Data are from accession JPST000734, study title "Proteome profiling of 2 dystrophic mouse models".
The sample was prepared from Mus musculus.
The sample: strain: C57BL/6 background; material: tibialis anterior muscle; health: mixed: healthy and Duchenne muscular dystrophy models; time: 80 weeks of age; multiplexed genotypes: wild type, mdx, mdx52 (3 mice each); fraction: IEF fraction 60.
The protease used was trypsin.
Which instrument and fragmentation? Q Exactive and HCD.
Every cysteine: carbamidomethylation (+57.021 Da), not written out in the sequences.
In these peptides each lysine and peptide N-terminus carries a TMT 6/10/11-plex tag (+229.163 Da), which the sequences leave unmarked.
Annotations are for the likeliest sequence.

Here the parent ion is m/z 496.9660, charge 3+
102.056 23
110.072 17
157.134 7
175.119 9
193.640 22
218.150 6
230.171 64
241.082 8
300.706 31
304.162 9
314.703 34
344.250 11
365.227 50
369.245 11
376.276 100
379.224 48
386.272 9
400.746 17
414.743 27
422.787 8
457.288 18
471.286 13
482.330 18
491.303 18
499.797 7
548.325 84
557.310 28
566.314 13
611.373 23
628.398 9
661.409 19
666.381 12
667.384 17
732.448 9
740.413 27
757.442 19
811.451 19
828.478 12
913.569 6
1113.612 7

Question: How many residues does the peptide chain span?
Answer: 9 residues.

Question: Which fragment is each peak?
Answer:
102.056  imm(E)
230.171  intact tag
314.703  b3^2
376.276  y1
379.224  b4^2
414.743  b5^2
557.310  b8^2
611.373  b3-17
628.398  b3
661.409  y4
732.448  y5
740.413  b4-17
757.442  b4
811.451  b5-17
828.478  b5
1113.612  b8

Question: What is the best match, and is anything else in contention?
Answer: ELREATSPK
Match confidence: fairly confident, 90%

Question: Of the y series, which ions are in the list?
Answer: y1, y4 and y5.

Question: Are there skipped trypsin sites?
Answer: Missed sites: 1, after R3.